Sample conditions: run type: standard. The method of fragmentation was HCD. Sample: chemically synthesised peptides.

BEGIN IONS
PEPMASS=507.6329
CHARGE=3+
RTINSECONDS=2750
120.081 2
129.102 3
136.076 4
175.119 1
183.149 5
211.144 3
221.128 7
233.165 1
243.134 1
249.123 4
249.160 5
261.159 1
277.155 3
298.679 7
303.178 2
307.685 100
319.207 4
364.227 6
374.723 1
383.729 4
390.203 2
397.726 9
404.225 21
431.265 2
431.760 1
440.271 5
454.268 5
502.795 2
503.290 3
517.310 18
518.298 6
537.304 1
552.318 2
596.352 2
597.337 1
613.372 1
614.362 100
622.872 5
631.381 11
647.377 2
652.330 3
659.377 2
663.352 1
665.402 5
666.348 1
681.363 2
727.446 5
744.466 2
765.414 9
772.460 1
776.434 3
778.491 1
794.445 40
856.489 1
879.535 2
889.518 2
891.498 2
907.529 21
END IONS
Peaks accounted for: 120.081 (Imm-F) | 136.076 (Imm-Y) | 175.119 (y1) | 183.149 (internal LP-CO) | 211.144 (internal LP) | 233.165 (internal FI-CO) | 243.134 (internal IE) | 249.160 (a2) | 261.159 (internal FI) | 277.155 (b2) | 298.679 (y5-H2O++) | 303.178 (y2) | 307.685 (y5++) | 364.227 (y6++) | 390.203 (internal FIE) | 397.726 (b6++) | 404.225 (y3) | 454.268 (b7++) | 502.795 (b8++) | 503.290 (internal FIEL) | 517.310 (y4) | 518.298 (internal KFIE) | 552.318 (b4) | 596.352 (y5-H2O) | 597.337 (y5-NH3) | 614.362 (y5) | 622.872 (y10++) | 665.402 (b5) | 727.446 (y6) | 776.434 (b6-H2O) | 794.445 (b6) | 856.489 (y7) | 879.535 (a7) | 889.518 (b7-H2O) | 907.529 (b7)
Best candidate: YLKFIELPLTQR - near certain, 99%
Mass error: +0.4 ppm
Intensity explained: 85%
Measured neutral mass: 1519.877 Da
Stretches of unproven order: Y1-L2, K3-F4